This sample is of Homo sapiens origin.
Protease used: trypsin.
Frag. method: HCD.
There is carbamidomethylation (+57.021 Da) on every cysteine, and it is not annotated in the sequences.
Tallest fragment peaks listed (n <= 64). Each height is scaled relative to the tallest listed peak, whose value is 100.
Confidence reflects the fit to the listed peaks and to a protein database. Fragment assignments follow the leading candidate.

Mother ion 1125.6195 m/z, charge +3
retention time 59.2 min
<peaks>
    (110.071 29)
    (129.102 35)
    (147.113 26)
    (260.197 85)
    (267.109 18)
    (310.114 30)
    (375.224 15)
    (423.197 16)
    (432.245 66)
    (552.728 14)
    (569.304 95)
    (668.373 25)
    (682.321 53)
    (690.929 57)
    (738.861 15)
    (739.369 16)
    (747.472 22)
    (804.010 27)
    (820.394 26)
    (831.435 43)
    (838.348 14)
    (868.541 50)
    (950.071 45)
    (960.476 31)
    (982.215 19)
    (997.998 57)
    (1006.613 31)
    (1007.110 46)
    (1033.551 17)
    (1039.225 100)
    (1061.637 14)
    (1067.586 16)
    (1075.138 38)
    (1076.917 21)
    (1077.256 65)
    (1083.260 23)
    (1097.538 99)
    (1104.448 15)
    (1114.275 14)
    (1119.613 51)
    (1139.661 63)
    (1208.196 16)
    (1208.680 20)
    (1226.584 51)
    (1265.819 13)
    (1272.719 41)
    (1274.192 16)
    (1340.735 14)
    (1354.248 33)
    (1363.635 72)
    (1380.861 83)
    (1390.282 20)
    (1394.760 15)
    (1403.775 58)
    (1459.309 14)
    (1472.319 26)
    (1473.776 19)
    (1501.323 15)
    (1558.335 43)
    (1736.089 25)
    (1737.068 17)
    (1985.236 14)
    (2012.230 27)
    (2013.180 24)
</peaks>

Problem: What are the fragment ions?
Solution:
ion	m/z
y1	147.11
y2	260.20
y3	375.22
y4	432.25
y5	569.30
y6	668.37
y7	831.44
y8	960.48
y9	1097.54
y10	1226.58
y11	1363.64
y11^2+	682.32
y12^2+	738.86
y13^2+	820.39
y16^2+	998.00
b11	1265.82
b12	1380.86
b12^2+	690.93
b13^2+	747.47
b14^2+	804.01
b15	1736.09
b15^2+	868.54
b16^2+	950.07
b17	2012.23
b17^2+	1006.61
b18^2+	1075.14
b19^2+	1139.66
b20^2+	1208.20
b21^2+	1272.72
b22^2+	1354.25
b23^2+	1403.78
b24^2+	1472.32
b26^2+	1558.34
y1-H2O	129.10
b23-H2O^2+	1394.76
precursor-H2O^3+	1119.61
int HE	267.11
int HGD	310.11
int HGDI	423.20
immonium H	110.07
y12^2+ isotope	739.37
b17^2+ isotope	1007.11

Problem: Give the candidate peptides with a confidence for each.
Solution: KTVLQLSLRILDILEYIHEHEYVHGDIK (firm)

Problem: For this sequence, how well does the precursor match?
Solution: The calculated m/z comes out at 1125.6205, for an error of -0.9 ppm.

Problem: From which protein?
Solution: Serine/threonine-protein kinase VRK1 (VRK1, Q99986), residues 152 to 179.

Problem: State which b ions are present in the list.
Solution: b11, b12, b13, b14, b15, b16, b17, b18, b19, b20, b21, b22, b23, b24 and b26.